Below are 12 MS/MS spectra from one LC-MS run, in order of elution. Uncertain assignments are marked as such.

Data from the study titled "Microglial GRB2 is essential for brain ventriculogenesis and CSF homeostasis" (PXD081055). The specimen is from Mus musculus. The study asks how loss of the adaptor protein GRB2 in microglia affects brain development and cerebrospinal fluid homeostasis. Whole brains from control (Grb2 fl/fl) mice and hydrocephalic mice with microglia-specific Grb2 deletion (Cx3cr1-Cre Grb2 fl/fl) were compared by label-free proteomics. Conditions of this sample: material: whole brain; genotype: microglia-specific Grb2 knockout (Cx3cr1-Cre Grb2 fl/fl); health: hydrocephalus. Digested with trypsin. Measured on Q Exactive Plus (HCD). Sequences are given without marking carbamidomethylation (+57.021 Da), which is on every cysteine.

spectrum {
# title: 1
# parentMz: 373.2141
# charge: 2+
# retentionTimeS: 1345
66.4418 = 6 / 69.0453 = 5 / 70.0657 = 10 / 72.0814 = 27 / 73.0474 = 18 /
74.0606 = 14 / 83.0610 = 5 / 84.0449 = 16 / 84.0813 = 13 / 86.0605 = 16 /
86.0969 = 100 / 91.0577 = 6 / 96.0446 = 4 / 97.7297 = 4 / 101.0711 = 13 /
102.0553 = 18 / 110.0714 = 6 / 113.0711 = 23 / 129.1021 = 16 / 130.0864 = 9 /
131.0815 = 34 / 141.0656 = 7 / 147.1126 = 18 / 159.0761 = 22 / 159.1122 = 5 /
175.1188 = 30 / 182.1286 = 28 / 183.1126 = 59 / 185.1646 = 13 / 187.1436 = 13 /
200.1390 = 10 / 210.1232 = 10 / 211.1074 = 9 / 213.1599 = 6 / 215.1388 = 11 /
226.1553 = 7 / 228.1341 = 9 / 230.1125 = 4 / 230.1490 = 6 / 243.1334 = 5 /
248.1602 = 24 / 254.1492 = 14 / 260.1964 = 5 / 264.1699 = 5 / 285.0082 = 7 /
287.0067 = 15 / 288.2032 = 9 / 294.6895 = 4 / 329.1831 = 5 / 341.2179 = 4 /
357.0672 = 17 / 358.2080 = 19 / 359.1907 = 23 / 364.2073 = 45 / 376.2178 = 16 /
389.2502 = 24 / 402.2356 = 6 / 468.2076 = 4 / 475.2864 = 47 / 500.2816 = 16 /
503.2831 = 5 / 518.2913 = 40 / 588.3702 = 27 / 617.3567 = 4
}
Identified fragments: 147.1126 y1 +K, 518.2913 y5, 617.3567 y6 +V, 228.1341 b2 +QV, 341.2179 b3 +I, 129.1021 y1-H2O, 130.0864 y1-NH3, 500.2816 y5-H2O, 210.1232 b2-H2O, 211.1074 b2-NH3, 101.0711 a1, 200.1390 a2, 364.2073 precursor-H2O²⁺, 72.0814 imm(V), 84.0449 imm(Q-NH3), 84.0813 imm(K-NH3), 86.0969 imm(L/I)
Top hit: QVINSGK
Reliability: 40%
Not ruled out: QVGNVTK, 20%; anything else, 40%

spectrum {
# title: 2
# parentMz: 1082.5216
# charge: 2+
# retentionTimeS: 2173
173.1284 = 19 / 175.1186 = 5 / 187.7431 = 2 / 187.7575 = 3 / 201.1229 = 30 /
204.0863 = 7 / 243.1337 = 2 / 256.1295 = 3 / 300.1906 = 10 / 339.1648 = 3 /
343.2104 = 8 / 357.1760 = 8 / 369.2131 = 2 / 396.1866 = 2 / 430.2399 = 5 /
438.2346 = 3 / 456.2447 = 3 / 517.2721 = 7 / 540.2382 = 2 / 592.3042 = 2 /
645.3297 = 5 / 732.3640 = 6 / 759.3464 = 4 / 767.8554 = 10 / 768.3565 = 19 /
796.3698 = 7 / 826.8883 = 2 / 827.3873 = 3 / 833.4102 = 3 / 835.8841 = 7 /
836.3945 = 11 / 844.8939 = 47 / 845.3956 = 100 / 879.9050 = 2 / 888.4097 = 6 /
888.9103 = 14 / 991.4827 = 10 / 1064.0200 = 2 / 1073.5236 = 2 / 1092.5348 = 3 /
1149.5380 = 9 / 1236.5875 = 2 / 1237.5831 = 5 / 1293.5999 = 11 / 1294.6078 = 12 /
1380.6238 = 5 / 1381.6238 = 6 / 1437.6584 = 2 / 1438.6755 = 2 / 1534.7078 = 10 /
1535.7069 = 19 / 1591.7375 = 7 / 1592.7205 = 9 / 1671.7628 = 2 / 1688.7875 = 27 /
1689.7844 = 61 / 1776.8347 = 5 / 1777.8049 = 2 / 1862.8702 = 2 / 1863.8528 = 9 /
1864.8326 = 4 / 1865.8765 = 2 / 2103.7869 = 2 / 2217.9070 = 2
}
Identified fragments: nothing assigned
Top hit: no confident match

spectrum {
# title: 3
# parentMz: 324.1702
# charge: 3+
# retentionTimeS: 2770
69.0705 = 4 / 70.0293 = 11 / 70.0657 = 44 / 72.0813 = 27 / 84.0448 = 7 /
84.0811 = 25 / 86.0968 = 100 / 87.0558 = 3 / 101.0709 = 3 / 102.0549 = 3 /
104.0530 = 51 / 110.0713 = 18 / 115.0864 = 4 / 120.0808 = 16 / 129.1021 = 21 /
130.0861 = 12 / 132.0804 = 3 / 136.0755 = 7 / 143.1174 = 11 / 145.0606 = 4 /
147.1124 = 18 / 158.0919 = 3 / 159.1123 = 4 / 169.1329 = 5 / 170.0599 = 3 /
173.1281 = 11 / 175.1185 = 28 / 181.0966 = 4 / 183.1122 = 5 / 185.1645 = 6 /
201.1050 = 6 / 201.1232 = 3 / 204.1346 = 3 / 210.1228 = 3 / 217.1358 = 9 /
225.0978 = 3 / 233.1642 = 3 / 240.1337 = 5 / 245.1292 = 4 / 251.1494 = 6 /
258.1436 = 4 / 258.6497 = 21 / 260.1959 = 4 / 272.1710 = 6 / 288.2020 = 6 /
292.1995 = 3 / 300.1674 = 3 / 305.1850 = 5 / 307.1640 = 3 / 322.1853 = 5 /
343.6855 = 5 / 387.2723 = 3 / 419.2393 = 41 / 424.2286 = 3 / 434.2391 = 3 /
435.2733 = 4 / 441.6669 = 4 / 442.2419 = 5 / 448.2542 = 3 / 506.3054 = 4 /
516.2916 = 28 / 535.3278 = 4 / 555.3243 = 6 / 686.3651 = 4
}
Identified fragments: nothing assigned
Top hit: not identified

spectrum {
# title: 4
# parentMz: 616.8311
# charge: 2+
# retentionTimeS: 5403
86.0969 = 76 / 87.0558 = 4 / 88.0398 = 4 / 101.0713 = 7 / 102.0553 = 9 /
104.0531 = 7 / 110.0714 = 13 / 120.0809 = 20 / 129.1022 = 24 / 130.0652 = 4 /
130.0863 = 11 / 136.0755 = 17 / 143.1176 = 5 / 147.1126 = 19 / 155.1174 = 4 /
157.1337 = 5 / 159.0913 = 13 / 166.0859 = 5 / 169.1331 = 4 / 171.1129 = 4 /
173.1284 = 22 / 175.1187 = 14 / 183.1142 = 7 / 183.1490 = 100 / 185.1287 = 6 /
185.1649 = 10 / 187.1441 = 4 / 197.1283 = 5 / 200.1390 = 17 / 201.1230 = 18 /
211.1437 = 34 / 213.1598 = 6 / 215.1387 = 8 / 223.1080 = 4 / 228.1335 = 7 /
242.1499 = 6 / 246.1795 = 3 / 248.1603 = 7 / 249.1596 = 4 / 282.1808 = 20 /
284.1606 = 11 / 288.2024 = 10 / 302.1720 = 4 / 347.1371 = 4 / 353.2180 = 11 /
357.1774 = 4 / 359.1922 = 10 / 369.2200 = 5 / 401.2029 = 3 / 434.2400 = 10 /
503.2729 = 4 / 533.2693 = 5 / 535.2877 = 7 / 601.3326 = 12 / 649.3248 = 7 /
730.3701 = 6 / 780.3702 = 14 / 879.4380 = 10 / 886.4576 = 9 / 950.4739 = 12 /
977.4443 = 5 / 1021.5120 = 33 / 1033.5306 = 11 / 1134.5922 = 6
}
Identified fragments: 147.1126 y1 +K, 248.1603 y2 +T, 434.2400 y3 +W, 535.2877 y4 +T, 649.3248 y5 +N, 780.3702 y6 +M, 879.4380 y7 +V, 950.4739 y8 +A, 1021.5120 y9 +A, 1134.5922 y10 +I, 211.1437 b2 +PI, 282.1808 b3 +A, 353.2180 b4 +A, 129.1022 y1-H2O, 130.0863 y1-NH3, 183.1490 a2, 143.1176 int. AV-CO, 157.1337 int. IA-CO, 171.1129 int. AV, 185.1287 int. IA, 242.1499 int. AAV, 347.1371 int. MNT, 86.0969 imm(L/I), 87.0558 imm(N), 104.0531 imm(M), 159.0913 imm(W)
Top hit: PIAAVMNTWTK at M+1
Reliability: 90%
Bond coverage: 10 of 10

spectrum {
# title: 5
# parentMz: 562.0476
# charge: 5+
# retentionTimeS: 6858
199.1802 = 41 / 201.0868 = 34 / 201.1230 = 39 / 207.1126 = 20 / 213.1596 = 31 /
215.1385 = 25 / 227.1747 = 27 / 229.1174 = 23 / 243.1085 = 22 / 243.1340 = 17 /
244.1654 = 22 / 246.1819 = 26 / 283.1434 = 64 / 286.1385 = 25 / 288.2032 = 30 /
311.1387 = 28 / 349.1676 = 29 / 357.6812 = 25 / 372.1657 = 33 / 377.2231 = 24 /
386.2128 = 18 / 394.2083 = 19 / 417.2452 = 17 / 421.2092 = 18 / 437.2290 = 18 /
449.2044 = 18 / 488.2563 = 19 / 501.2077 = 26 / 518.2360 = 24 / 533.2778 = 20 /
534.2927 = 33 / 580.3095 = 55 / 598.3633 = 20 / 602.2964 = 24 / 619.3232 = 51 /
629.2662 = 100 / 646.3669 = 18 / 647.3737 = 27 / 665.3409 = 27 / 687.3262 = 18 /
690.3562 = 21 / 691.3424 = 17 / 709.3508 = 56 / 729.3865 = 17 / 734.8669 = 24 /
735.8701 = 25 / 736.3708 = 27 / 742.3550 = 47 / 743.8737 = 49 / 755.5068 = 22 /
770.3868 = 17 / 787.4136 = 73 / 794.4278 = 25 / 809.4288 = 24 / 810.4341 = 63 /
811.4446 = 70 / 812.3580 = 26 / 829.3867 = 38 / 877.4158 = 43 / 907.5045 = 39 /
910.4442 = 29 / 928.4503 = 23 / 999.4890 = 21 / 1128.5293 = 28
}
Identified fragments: nothing assigned
Top hit: no confident match

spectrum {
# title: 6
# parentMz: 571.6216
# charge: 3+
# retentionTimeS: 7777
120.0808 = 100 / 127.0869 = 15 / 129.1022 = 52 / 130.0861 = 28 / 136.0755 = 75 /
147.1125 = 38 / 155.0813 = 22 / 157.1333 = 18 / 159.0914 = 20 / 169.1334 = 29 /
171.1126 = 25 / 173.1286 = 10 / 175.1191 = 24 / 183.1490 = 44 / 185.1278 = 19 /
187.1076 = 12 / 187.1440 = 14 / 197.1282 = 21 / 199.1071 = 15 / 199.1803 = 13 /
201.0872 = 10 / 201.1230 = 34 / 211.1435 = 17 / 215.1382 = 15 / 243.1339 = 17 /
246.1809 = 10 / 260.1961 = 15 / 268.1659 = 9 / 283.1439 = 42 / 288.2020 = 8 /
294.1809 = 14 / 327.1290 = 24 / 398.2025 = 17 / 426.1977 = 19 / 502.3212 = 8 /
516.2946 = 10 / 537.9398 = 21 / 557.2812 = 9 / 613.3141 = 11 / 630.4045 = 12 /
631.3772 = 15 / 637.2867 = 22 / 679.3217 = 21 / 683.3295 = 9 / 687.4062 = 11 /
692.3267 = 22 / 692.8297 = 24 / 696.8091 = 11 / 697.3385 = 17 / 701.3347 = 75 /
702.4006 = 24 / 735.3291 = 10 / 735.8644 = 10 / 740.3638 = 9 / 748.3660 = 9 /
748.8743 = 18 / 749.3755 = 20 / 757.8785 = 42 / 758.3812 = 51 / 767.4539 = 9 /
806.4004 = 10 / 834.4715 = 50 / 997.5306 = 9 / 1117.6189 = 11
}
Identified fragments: nothing assigned
Top hit: none found

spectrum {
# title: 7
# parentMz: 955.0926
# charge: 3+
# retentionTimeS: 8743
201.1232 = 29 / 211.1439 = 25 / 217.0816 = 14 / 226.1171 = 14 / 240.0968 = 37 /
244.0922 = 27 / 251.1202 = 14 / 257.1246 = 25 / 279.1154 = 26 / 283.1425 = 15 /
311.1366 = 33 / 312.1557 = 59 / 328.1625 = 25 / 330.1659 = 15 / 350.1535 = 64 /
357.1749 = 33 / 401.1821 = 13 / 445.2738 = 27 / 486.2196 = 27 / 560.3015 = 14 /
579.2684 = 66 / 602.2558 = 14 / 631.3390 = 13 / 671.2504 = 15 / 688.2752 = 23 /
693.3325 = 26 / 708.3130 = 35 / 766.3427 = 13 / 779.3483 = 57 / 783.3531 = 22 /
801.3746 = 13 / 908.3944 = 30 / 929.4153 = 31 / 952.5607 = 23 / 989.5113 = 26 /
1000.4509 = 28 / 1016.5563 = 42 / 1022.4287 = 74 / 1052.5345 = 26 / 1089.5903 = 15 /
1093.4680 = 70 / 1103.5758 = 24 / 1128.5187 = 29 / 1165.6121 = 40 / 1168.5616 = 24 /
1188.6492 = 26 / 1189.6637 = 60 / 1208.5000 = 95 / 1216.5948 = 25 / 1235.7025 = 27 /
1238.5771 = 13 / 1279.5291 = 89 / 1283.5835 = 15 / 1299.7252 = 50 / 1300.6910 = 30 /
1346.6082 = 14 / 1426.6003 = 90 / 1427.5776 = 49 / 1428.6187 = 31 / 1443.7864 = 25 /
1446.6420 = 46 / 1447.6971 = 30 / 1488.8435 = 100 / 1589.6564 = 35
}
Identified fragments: nothing assigned
Top hit: unidentified

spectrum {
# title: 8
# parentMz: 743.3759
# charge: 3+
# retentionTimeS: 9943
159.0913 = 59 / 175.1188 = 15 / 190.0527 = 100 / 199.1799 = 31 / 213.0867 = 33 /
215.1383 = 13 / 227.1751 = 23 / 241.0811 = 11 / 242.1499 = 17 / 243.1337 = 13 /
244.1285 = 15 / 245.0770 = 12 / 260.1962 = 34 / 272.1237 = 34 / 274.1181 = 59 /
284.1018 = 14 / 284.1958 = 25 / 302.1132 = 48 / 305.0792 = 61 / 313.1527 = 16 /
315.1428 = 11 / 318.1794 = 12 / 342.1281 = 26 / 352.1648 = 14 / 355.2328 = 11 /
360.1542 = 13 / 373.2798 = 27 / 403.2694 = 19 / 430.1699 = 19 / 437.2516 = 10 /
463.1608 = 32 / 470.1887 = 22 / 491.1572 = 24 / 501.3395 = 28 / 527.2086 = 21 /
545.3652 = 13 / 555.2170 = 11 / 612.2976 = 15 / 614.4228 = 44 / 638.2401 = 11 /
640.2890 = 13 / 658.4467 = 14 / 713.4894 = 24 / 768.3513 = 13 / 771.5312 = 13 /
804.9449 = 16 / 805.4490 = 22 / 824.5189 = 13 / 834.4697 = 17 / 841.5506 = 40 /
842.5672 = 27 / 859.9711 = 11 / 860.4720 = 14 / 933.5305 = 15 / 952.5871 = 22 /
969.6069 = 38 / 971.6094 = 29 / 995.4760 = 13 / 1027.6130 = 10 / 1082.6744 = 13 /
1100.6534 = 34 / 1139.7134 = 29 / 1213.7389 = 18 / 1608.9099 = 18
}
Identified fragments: nothing assigned
Top hit: none found

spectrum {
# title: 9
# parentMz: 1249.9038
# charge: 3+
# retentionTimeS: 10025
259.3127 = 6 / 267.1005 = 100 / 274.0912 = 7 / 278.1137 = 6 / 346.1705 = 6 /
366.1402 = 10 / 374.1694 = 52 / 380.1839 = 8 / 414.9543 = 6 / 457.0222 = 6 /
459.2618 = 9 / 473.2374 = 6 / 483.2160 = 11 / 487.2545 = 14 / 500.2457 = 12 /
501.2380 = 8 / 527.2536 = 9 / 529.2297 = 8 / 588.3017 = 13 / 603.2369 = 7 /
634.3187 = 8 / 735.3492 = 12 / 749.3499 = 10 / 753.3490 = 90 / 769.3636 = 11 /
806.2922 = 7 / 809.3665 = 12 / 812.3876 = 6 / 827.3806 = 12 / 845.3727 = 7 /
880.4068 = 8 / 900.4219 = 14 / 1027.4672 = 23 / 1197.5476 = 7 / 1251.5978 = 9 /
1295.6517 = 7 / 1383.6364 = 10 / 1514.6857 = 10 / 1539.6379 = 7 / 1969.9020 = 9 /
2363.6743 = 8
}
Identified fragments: nothing assigned
Top hit: none found

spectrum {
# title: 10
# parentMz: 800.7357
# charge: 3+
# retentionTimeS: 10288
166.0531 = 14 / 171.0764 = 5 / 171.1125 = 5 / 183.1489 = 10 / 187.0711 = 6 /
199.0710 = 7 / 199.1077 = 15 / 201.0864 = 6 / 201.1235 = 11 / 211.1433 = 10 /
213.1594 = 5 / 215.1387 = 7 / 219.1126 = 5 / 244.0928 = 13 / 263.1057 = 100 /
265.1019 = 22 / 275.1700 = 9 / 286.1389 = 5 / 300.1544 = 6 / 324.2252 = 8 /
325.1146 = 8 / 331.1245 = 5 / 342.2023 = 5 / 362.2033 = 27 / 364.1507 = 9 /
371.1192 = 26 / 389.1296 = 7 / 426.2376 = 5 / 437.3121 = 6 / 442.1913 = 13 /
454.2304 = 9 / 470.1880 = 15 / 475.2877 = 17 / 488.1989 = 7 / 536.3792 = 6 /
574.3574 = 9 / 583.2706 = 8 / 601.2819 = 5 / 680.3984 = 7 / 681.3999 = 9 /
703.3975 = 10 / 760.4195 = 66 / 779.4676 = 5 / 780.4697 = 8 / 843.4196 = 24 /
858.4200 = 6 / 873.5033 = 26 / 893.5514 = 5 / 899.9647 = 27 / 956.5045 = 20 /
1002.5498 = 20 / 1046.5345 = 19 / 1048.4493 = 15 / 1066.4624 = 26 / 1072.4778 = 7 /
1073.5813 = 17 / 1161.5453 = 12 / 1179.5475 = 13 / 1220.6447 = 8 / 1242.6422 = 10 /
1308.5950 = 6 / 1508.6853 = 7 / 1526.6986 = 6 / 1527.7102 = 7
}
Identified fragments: nothing assigned
Top hit: unknown

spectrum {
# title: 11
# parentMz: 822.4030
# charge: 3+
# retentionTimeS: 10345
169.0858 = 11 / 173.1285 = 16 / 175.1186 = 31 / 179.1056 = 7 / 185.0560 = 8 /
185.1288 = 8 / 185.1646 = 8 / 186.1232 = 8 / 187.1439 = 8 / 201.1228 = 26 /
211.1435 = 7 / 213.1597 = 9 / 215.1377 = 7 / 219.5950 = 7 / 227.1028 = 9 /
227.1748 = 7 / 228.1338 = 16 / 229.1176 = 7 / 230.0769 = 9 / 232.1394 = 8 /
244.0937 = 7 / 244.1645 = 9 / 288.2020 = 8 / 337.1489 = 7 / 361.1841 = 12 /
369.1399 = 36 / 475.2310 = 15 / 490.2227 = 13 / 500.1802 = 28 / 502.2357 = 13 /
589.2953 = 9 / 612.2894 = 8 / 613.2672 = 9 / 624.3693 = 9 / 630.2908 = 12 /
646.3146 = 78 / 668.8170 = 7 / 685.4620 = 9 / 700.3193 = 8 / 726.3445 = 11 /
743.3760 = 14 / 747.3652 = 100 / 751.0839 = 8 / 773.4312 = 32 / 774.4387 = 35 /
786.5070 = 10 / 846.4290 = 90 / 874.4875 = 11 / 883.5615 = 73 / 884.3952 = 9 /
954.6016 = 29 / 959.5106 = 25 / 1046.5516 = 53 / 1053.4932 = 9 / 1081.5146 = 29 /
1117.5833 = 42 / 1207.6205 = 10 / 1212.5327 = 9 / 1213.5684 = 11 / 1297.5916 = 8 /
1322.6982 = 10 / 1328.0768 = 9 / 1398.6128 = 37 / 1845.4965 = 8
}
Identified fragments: nothing assigned
Top hit: no confident match

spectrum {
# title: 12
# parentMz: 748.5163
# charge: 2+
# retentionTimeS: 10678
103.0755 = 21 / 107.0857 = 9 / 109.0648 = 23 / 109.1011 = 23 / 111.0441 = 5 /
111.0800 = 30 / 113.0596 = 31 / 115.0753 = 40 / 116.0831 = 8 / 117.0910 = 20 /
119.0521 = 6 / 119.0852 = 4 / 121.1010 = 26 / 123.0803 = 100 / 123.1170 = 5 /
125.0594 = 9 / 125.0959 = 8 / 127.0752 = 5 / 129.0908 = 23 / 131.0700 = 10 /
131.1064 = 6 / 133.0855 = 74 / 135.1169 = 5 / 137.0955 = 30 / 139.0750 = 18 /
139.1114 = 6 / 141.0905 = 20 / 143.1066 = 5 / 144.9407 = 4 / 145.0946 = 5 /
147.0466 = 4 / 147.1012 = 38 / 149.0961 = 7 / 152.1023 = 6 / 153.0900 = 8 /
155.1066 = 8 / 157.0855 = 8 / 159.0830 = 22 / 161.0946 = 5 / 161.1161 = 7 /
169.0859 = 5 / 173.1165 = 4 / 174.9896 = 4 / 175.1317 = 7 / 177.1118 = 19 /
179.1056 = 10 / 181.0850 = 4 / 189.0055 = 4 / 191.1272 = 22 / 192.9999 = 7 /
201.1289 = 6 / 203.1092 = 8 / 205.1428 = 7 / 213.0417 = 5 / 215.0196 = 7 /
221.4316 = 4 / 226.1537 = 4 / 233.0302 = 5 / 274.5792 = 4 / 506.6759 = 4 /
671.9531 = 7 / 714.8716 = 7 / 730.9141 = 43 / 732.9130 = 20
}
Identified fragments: nothing assigned
Top hit: no confident match